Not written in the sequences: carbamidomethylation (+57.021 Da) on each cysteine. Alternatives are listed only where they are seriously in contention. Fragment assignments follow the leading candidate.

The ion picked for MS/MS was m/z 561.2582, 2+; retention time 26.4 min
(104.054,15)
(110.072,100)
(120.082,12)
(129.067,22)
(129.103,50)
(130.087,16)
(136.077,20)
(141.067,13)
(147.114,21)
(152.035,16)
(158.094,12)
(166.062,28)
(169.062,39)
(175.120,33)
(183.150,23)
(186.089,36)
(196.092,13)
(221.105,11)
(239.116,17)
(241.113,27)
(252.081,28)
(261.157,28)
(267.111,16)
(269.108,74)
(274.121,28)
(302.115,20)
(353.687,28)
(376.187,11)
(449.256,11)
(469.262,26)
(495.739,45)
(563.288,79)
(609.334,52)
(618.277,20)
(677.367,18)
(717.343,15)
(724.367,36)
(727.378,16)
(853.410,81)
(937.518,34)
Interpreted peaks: y_1 = 175.120, y_5 = 609.334, y_6 = 724.367, y_7 = 853.410, y_8^2 = 495.739, b_2 = 269.108, y_1-NH3 = 158.094, a_2 = 241.113, int HE-CO = 239.116, int HE = 267.111, imm. M = 104.054, imm. H = 110.072, imm. Y = 136.077
Best match: MHEDGTIYR
Confidence: 0.99
Also possible: n/a
Modifications: none | Molecular formula: C47H72N14O16S | Precursor error: +4.2 ppm | Share of listed intensity explained: 44% | Source protein: valine--tRNA ligase (VAS1, A0A1D8PHR0) | Order not fixed by the main ion series: G5-Y8

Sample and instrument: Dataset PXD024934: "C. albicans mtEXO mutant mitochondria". Sample: Candida albicans. Sample details: material: isolated mitochondria; extract: FASP trypsin digest. The sample was digested using trypsin. Acquired on LTQ Orbitrap Elite with HCD.